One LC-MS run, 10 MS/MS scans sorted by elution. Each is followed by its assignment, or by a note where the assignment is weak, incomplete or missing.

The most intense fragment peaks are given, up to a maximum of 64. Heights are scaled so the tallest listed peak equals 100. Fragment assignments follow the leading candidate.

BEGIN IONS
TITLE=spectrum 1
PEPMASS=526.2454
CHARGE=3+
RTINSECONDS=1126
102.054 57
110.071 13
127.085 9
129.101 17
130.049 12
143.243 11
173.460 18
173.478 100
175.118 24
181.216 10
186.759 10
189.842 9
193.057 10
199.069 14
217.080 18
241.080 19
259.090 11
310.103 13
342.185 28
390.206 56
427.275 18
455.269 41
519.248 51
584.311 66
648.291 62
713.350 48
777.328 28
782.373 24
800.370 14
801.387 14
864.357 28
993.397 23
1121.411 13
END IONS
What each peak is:
175.118 → y1+ +R
390.206 → y3+ +SQ
519.248 → y4+ +E
648.291 → y5+ +E
777.328 → y6+ +E
864.357 → y7+ +S
993.397 → y8+ +E
342.185 → b2+ +(+57.02)-RQ
455.269 → b3+ +L
584.311 → b4+ +E
713.350 → b5+ +E
782.373 → b6-H2O+
427.275 → a3+
199.069 → int(ES-H2O)
217.080 → int(ES)
241.080 → int(EE-H2O)
259.090 → int(EE)
102.054 → imm E
Sequence: (+57.02)-RQLEESEEESQR [more likely than not]

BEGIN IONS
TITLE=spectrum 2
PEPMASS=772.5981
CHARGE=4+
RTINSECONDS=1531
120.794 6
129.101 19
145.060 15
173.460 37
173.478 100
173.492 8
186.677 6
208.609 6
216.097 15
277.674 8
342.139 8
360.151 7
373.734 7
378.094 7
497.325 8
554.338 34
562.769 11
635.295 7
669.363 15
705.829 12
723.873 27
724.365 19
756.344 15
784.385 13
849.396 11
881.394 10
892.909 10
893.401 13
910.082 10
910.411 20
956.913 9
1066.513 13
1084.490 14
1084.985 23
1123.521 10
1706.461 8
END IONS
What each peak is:
497.325 → y4+
554.338 → y5+ +G
277.674 → y5++
669.363 → y6+ +N(+0.98)
784.385 → y7+ +D
1066.513 → y10+ +PNA
1123.521 → y11+ +G
705.829 → y14++ +GET
756.344 → y15++ +T
849.396 → y17++ +GE
892.909 → y18++ +S
956.913 → y20++ +GA
1084.490 → y23++ +PAS
910.082 → y28+++
145.060 → b2+ +SG
360.151 → b4+ +SQ
129.101 → y1-H2O+
342.139 → b4-H2O+
216.097 → int(ASG)
910.411 → y28+++ 13C
1084.985 → y23++ 13C
Sequence: SGSQSSEEKPASGASGETGETGPNADN(+0.98)GPPRK [highly likely]
Monoisotopic mass: 3086.3661 Da
Intensity explained: 51%

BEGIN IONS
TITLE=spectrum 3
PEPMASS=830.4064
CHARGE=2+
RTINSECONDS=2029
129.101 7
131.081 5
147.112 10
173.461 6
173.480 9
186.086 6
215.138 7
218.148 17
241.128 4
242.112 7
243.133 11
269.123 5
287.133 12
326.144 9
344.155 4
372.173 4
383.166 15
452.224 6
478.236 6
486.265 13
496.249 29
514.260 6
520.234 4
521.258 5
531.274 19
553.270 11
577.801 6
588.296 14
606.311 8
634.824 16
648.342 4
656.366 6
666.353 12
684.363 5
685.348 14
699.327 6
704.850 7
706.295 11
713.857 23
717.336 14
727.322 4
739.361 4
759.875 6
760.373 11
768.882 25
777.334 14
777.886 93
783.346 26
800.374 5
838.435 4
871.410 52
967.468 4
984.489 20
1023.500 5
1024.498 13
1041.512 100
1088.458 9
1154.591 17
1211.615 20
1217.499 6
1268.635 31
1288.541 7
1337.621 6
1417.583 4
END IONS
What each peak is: no assignments
Sequence: no confident match

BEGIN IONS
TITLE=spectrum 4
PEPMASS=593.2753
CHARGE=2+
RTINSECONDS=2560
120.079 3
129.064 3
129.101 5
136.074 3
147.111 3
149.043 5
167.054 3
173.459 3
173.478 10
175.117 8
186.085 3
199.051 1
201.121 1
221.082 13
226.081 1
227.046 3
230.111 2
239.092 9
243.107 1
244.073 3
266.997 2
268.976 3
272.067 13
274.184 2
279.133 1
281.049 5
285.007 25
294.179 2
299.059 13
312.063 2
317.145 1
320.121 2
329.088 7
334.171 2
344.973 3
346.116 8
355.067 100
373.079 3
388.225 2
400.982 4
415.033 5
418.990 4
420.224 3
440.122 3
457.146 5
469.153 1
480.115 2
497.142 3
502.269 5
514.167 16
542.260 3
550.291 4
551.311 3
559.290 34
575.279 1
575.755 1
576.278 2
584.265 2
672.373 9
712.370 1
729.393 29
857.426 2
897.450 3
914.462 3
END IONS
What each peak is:
175.117 → y1+ +R
274.184 → y2+ +V
388.225 → y3+ +N
502.269 → y4+ +N
559.290 → y5+ +G
672.373 → y6+ +L
729.393 → y7+ +G
272.067 → b2+ +C(+57.02)Q(-17.03)
329.088 → b3+ +G
457.146 → b4+ +Q
514.167 → b5+ +G
542.260 → y5-NH3+
712.370 → y7-NH3+
897.450 → y9-NH3+
312.063 → b3-NH3+
440.122 → b4-NH3+
497.142 → b5-NH3+
244.073 → a2+
584.265 → p-H2O++
243.107 → int(GQG)
Sequence: C(+57.02)Q(-17.03)GQGLGNNVR [more likely than not]; C(+57.02)QGQ(-17.03)GLGNNVR [less likely]
Same sequence; the site is what is uncertain.

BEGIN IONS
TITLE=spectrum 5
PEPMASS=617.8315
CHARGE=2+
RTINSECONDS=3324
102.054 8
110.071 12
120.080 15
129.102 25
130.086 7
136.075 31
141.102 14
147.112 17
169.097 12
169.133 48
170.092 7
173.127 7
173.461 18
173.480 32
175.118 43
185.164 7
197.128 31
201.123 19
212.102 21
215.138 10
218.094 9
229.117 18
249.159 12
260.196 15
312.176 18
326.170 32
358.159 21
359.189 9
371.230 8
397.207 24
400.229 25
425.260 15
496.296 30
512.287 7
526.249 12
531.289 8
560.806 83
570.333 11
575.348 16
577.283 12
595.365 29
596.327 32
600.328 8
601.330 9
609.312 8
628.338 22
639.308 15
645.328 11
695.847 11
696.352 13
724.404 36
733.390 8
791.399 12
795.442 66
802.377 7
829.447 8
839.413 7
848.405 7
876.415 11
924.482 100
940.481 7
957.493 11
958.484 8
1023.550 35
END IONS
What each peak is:
175.118 → y1+ +R
312.176 → y2+ +H
425.260 → y3+ +I
496.296 → y4+ +A
595.365 → y5+ +V
724.404 → y6+ +E
795.442 → y7+ +A
924.482 → y8+ +E
1023.550 → y9+ +V
560.806 → y10++ +P
212.102 → b2+ +(+43.01)-AP
609.312 → p-NH3++
169.133 → int(PV-CO)
197.128 → int(PV)
201.123 → int(VE-CO)
229.117 → int(VE)
326.170 → int(PVE)
397.207 → int(PVEA)
526.249 → int(PVEAE)
102.054 → imm E
110.071 → imm H
Sequence: (+43.01)-APVEAEVAIHR [highly likely]
Monoisotopic mass: 1233.6466 Da
Intensity explained: 55%

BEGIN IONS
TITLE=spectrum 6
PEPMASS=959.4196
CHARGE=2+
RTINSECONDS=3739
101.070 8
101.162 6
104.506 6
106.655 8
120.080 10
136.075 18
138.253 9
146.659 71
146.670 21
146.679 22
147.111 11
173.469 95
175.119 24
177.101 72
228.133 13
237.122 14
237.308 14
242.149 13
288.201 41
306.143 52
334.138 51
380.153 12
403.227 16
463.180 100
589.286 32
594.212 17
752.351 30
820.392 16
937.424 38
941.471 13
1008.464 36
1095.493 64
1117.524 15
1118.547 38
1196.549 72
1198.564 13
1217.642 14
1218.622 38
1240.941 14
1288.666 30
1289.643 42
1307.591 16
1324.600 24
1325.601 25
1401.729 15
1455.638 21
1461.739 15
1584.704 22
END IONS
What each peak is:
175.119 → y1+ +R
288.201 → y2+ +L
403.227 → y3+ +D
589.286 → y5+ +GE
752.351 → y6+ +Y
937.424 → y8+ +GQ
1008.464 → y9+ +A
1095.493 → y10+ +S
1196.549 → y11+ +T
1324.600 → y12+ +Q
1455.638 → y13+ +M
1584.704 → y14+ +E
334.138 → b2+ +(+57.02)-FE
463.180 → b3+ +E
594.212 → b4+ +M
1307.591 → y12-NH3+
177.101 → a1+
306.143 → a2+
101.070 → imm Q
120.080 → imm F
136.075 → imm Y
1325.601 → y12+ 13C
Sequence: (+57.02)-FEEMQTSAGQYGEDLR [more likely than not]; FE(+57.02)EMQTSAGQYGEDLR [less likely]
Same sequence; the site is what is uncertain.

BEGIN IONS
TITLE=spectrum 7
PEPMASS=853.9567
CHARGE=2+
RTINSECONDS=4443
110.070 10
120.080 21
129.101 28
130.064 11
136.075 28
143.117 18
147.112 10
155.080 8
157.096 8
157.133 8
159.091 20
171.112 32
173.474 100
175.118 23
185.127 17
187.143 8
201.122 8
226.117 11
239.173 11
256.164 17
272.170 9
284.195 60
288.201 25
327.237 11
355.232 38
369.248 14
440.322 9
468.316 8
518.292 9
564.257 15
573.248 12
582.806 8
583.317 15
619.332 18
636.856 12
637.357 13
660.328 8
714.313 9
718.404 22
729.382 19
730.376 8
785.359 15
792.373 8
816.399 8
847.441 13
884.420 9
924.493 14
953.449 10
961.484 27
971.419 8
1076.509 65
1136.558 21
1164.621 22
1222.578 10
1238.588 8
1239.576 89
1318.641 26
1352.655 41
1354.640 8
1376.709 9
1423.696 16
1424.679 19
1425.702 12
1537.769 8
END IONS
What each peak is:
175.118 → y1+ +R
288.201 → y2+ +I
518.292 → y4+ +TE
619.332 → y5+ +T
718.404 → y6+ +V
847.441 → y7+ +E
961.484 → y8+ +N
1076.509 → y9+ +N(+0.98)
1239.576 → y10+ +Y
1352.655 → y11+ +L
1423.696 → y12+ +A
171.112 → b2+ +VA
284.195 → b3+ +L
355.232 → b4+ +A
468.316 → b5+ +L
729.382 → b7-NH3+
143.117 → a2+
327.237 → a4+
440.322 → a5+
157.133 → int(AL-CO)
185.127 → int(AL)
201.122 → int(VT)
256.164 → int(ALA)
369.248 → int(ALAL)
136.075 → imm Y
Sequence: VALALYN(+0.98)NEVTTEIR [highly likely]
Monoisotopic mass: 1705.8887 Da
Intensity explained: 53%

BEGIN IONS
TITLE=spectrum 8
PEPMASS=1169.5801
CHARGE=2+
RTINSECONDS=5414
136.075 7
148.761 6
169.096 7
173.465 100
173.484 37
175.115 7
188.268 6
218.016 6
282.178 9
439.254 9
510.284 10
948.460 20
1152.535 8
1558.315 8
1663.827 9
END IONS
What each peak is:
1663.827 → y15+
169.096 → b2+ +AP
282.178 → b3+ +L
510.284 → b5+ +LD
136.075 → imm Y
Sequence: APLLDYSAVDC(+57.02)C(+57.02)IGEEVVVVK picked at isotope +2 [about even]

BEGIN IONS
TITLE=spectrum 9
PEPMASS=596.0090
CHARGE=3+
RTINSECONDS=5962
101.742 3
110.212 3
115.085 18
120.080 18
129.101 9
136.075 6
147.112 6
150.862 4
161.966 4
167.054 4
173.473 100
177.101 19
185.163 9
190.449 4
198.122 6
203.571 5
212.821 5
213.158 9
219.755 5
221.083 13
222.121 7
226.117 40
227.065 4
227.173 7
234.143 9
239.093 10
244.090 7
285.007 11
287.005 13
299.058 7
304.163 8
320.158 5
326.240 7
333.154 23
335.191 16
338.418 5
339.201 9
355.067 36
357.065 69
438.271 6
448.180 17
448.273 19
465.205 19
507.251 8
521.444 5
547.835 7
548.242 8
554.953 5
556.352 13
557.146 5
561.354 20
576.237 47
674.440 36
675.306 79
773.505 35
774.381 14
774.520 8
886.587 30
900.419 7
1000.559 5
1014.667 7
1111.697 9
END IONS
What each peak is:
147.112 → y1+ +K
234.143 → y2+ +S
335.191 → y3+ +T
448.273 → y4+ +L
561.354 → y5+ +L
674.440 → y6+ +L
773.505 → y7+ +V
886.587 → y8+ +L
1111.697 → y10+ +PQ
556.352 → y10++
333.154 → b2+ +(+57.02)-FQ
448.180 → b3+ +D
576.237 → b4+ +Q
675.306 → b5+ +V
900.419 → b7+ +PQ
129.101 → y1-H2O+
547.835 → y10-NH3++
177.101 → a1+
548.242 → a4+
185.163 → int(LV-CO)
198.122 → int(PQ-CO)
213.158 → int(LV)
226.117 → int(PQ)
227.173 → int(LL)
244.090 → int(QD)
326.240 → int(LVL)
339.201 → int(PQL)
438.271 → int(VPQL)
120.080 → imm F
Sequence: (+57.02)-FQDQVPQLVLLLTSK [more likely than not]

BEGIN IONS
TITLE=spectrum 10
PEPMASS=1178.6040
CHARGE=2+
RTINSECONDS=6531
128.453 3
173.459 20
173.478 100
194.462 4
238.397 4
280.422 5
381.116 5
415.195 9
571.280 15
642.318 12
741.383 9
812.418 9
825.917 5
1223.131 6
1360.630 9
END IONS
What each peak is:
1360.630 → y14+
415.195 → b4+
571.280 → b6+ +VG
642.318 → b7+ +A
741.383 → b8+ +V
812.418 → b9+ +A
Sequence: IN(-17.03)GFVGAVALAGAESGLWAVDGGNK [less likely]

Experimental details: Species sampled: Labeo rohita. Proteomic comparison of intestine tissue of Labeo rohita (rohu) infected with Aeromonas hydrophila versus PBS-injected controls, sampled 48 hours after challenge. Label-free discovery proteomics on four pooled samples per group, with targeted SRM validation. Experimental condition: material: intestine tissue; treatment: vehicle (PBS injection); time: 48 hours post infection. Peptides were generated by digestion with trypsin. MS instrument: Orbitrap Fusion | fragmentation: HCD.